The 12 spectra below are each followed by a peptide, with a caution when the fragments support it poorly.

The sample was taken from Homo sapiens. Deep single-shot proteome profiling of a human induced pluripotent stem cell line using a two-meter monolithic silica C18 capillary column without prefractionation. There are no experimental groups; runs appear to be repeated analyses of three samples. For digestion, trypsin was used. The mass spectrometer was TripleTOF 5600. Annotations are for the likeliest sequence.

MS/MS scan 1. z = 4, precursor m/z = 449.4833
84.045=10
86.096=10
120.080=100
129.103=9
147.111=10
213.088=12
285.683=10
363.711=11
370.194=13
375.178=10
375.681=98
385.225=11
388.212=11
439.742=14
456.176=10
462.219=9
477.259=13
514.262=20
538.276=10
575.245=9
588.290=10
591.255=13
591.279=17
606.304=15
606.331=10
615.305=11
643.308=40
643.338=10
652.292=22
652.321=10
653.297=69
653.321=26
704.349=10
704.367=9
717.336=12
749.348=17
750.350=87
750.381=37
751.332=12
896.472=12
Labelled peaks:
mz,ion
147.111,y1 +K
477.259,y5
606.304,y6 +E
704.367,y13++
388.212,b3 +HLH
363.711,b6++ +PIQ
129.103,y1-H2O
588.290,y6-H2O
717.336,y7-NH3
370.194,b3-H2O
896.472,b8-H2O
84.045,imm. E-H2O
86.096,imm. L/I
120.080,imm. F
Leading candidate: HLHPIQTSFQEATASK (90%)
Molecular formula: C79H123N23O25 | From protein: Nuclear pore membrane glycoprotein 210 (NUP210, Q8TEM1) | Position in protein: 1561-1576 | Measured neutral mass: 1793.904 Da

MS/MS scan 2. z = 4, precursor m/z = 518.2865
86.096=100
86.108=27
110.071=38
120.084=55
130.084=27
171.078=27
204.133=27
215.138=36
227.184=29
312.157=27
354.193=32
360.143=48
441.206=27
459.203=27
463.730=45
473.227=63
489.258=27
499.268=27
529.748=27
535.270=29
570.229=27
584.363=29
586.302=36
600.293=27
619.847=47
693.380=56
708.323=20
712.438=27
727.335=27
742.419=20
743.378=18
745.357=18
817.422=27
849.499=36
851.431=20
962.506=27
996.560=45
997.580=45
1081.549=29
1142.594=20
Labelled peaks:
mz,ion
712.438,y7
849.499,y8 +H
996.560,y9 +F
619.847,y11++ +EL
693.380,y12++ +F
459.203,b4
962.506,b17++
130.084,y1-NH3
312.157,b3-H2O
441.206,b4-H2O
86.096,imm. L/I
110.071,imm. H
Leading candidate: VTEELLFELFHQAGPVIK (90%)
Molecular formula: C98H152N22O27 | From protein: RNA-binding protein 7 (RBM7, Q9Y580) | Position in protein: 21-38 | Measured neutral mass: 2069.117 Da

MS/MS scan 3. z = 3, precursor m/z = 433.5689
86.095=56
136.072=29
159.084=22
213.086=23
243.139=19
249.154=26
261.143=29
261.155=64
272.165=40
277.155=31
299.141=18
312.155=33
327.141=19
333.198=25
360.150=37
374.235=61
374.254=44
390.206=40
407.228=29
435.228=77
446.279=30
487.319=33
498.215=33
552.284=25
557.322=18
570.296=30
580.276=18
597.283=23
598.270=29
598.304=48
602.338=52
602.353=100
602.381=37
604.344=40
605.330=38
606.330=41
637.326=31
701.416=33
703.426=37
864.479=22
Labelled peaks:
mz,ion
261.155,y3 +GGK
374.235,y4 +I
487.319,y5 +L
602.353,y6 +D
701.416,y7 +V
864.479,y8 +Y
606.330,y11++ +ALY
272.165,b3 +SAL
435.228,b4 +Y
580.276,b5-H2O
407.228,a4
86.095,imm. L/I
Leading candidate: SALYYVDLIGGK (99%)
Molecular formula: C61H95N13O18 | From protein: Acylamino-acid-releasing enzyme (APEH, P13798) | Position in protein: 280-291 | Measured neutral mass: 1297.685 Da

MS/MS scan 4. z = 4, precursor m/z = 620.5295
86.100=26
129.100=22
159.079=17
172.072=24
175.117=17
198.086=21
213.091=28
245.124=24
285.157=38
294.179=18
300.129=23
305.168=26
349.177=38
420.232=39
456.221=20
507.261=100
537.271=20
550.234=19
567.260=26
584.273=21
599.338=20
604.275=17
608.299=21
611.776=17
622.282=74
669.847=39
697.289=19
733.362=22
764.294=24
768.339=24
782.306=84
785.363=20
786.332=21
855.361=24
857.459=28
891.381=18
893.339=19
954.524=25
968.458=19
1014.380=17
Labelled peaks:
mz,ion
175.117,y1 +R
349.177,y3 +SS
507.261,y5 +SA
622.282,y6 +D
782.306,y7 +C[Carbamidomethyl]
172.072,b2 +NG
285.157,b3 +L
456.221,b5 +GN
584.273,b6 +Q
785.363,b17++
245.124,y2-NH3
604.275,y6-H2O
764.294,y7-H2O
893.339,y8-NH3
567.260,b6-NH3
300.129,int(GNQ)
Leading candidate: NGLGNQLSSGSHTSAASQC[Carbamidomethyl]DSASSR (90%)
Molecular formula: C94H155N35O42S | From protein: Threonylcarbamoyladenosine tRNA methylthiotransferase (CDKAL1, Q5VV42) | Position in protein: 520-544 | Measured neutral mass: 2478.089 Da

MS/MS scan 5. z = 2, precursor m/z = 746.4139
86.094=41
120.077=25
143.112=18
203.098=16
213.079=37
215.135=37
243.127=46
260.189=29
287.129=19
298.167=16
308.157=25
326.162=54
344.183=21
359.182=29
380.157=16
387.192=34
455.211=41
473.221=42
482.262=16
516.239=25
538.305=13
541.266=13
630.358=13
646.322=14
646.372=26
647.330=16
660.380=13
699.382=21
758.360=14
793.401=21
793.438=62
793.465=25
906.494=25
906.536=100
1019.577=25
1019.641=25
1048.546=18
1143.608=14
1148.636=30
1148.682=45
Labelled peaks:
mz,ion
646.372,y6
793.438,y7 +F
906.536,y8 +L
1148.636,y10 +EI
344.183,b3 +ETI
473.221,b4 +E
699.382,b6 +IL
326.162,b3-H2O
455.211,b4-H2O
203.098,a2
86.094,imm. L/I
Leading candidate: ETIEILFSEGLIK (90%)
Molecular formula: C69H114N14O22 | From protein: Exosome RNA helicase MTR4 (MTREX, P42285) | Position in protein: 465-477 | Measured neutral mass: 1490.813 Da

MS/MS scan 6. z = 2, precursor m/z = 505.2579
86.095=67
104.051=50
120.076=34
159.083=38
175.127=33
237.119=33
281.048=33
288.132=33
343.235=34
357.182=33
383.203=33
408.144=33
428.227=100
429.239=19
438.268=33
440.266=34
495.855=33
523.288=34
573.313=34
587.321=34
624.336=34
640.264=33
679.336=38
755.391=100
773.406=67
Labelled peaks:
mz,ion
237.119,y2 +FA
428.227,b3 +WLQ
773.406,b6 +LTM
755.391,b6-H2O
86.095,imm. L/I
104.051,imm. M
Leading candidate: WLQLTMFA (75%) or another sequence or form (25%)
Measured neutral mass: 1008.501 Da

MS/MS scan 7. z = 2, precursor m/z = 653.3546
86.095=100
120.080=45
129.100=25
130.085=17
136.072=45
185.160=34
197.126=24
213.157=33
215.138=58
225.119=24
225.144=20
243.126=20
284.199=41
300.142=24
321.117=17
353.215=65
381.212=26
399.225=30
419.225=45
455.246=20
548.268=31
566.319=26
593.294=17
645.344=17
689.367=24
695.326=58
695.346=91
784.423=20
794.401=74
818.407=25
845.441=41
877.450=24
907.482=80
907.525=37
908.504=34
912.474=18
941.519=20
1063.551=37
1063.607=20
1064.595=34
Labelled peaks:
mz,ion
419.225,y4
548.268,y5 +E
695.346,y6 +F
794.401,y7 +V
907.482,y8 +L
399.225,b4
130.085,y1-NH3
225.119,b2-H2O
381.212,b4-H2O
215.138,a2
86.095,imm. L/I
120.080,imm. F
Leading candidate: ELGVLVFENSAK (90%)
Molecular formula: C59H96N14O19 | From protein: General transcription factor IIH subunit 4 (GTF2H4, Q92759) | Position in protein: 427-438 | Measured neutral mass: 1304.695 Da

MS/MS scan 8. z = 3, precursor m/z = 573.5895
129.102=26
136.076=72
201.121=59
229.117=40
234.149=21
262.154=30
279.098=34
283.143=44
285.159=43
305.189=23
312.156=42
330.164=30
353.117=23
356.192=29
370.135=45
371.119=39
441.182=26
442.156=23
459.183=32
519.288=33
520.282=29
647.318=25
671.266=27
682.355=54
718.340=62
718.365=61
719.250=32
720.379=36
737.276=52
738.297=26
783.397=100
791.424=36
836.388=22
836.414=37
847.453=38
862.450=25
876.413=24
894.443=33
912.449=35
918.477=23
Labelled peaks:
mz,ion
234.149,y2 +SK
783.397,y7
459.183,b5
737.276,b7 +YD
129.102,y1-H2O
370.135,b4-H2O
371.119,b4-NH3
442.156,b5-NH3
719.250,b7-H2O
136.076,imm. Y
Leading candidate: QGSDAYDAQTYDVASK (90%)
Molecular formula: C72H107N19O30 | From protein: Midasin (MDN1, Q9NU22) | Position in protein: 5153-5168 | Measured neutral mass: 1717.747 Da

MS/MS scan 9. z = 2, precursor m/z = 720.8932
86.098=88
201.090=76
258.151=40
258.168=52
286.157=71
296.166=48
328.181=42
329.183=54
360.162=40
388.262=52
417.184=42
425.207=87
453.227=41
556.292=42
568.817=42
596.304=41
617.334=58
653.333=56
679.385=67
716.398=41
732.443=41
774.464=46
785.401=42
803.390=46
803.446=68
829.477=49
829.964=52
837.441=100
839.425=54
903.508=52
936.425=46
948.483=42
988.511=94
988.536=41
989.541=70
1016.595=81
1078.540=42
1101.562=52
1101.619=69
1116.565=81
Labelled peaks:
mz,ion
388.262,y3 +IQK
774.464,y6 +TWV
903.508,y7 +E
1016.595,y8 +L
296.166,b3 +[Gln->pyro-Glu]-QLA
425.207,b4 +E
258.151,y2-NH3
417.184,int(ETW)
86.098,imm. L/I
Leading candidate: [Gln->pyro-Glu]-QLAELETWVIQK (90%)
Molecular formula: C67H105N15O20 | From protein: Histone-lysine N-methyltransferase SETDB1 (SETDB1, Q15047) | Position in protein: 60-71 | Measured neutral mass: 1439.772 Da

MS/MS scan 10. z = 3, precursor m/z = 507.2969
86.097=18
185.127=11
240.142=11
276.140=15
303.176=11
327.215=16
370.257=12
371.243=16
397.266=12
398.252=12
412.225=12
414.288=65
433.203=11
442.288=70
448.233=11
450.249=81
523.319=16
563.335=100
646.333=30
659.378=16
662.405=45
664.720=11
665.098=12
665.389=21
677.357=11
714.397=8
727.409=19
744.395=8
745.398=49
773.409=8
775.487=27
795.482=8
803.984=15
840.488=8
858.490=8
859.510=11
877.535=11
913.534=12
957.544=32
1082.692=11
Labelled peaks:
mz,ion
303.176,y3 +GAR
450.249,y4 +F
563.335,y5 +L
662.405,y6 +V
775.487,y7 +I
185.127,b2 +AL
646.333,b6
745.398,b7 +V
858.490,b8 +I
957.544,b9 +V
659.378,y12-H2O++
86.097,imm. L/I
Leading candidate: ALQFADVIVLFGAR (90%)
Molecular formula: C72H114N18O18 | From protein: 2-hydroxyacyl-CoA lyase 1 (HACL1, Q9UJ83) | Position in protein: 269-282 | Measured neutral mass: 1518.869 Da

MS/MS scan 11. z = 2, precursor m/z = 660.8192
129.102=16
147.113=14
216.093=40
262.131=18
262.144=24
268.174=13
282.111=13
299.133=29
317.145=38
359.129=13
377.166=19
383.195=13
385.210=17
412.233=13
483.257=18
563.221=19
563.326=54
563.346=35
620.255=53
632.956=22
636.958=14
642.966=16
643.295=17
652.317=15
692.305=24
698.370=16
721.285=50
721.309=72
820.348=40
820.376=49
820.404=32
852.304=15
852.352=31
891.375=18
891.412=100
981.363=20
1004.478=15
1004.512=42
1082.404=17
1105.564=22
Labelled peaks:
mz,ion
147.113,y1 +K
262.144,y2 +D
377.166,y3 +D
563.221,y5 +GE
620.255,y6 +G
721.309,y7 +T
820.376,y8 +V
891.412,y9 +A
1004.478,y10 +L
317.145,b3 +TNT
129.102,y1-H2O
299.133,b3-H2O
483.257,b5-H2O
652.317,prec-NH3++
Leading candidate: TNTLAVTGGEDDK (99%)
Molecular formula: C53H89N15O24 | From protein: Angio-associated migratory cell protein (AAMP, Q13685) | Position in protein: 103-115 | Measured neutral mass: 1319.624 Da

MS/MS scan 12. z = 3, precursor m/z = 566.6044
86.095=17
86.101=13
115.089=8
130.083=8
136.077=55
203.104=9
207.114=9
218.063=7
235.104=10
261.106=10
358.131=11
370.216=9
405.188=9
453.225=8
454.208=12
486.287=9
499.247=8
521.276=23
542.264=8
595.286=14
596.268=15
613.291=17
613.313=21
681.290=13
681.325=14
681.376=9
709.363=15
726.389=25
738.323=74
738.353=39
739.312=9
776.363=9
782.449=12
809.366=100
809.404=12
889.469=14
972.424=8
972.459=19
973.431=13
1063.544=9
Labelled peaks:
mz,ion
521.276,y4
738.323,y6 +GC[Carbamidomethyl]
809.366,y7 +A
405.188,y7++
972.424,y8 +Y
370.216,b4
613.291,b7 +GAD
726.389,b8 +I
595.286,b7-H2O
596.268,b7-NH3
709.363,b8-NH3
115.089,a2
86.095,imm. L/I
136.077,imm. Y
Leading candidate: AALNGADIYAGC[Carbamidomethyl]C[Carbamidomethyl]TLK (90%)
Molecular formula: C71H116N20O24S2 | From protein: Heterogeneous nuclear ribonucleoprotein L-like (HNRNPLL, Q8WVV9) | Position in protein: 223-238 | Measured neutral mass: 1696.791 Da